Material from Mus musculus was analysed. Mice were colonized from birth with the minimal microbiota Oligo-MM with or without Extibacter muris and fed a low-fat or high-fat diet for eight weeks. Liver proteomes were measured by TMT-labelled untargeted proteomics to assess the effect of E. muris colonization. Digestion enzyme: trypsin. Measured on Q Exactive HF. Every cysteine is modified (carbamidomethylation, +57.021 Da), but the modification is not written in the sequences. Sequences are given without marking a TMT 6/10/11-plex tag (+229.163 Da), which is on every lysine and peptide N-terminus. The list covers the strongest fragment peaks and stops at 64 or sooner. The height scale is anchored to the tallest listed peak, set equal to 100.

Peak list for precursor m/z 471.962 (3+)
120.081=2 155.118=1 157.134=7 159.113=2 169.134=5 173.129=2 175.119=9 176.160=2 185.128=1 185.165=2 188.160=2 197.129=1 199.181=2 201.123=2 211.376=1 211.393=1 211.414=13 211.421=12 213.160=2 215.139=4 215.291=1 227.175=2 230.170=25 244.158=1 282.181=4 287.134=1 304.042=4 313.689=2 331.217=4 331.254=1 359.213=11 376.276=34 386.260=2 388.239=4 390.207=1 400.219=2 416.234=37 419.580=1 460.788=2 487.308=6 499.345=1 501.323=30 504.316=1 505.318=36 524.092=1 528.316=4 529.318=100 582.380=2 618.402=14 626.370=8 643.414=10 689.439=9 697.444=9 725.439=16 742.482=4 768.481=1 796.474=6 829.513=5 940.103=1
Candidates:
* EGLPVALEK | near certain
Theoretical neutral mass: 1412.8645 Da | Bond coverage: 8 of 8 | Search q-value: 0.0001 | Source protein: RNA transcription, translation and transport factor protein (RTRAF, Q9CQE8) | Taxon: Mus musculus | Precursor neutral mass: 1412.864 Da
Interpreted peaks: 376.276 y1 +K, 505.318 y2 +E, 618.402 y3 +L, 689.439 y4 +A, 359.213 b1 +E, 416.234 b2 +G, 529.318 b3 +L, 626.370 b4 +P, 725.439 b5 +V, 796.474 b6 +A, 487.308 y2-H2O, 244.158 y2-H2O^2, 331.217 a1, 388.239 a2, 501.323 a3, 697.444 a5, 768.481 a6, 157.134 internal-AL-CO, 169.134 internal-PV-CO, 185.128 internal-AL, 197.129 internal-PV, 230.170 whole tag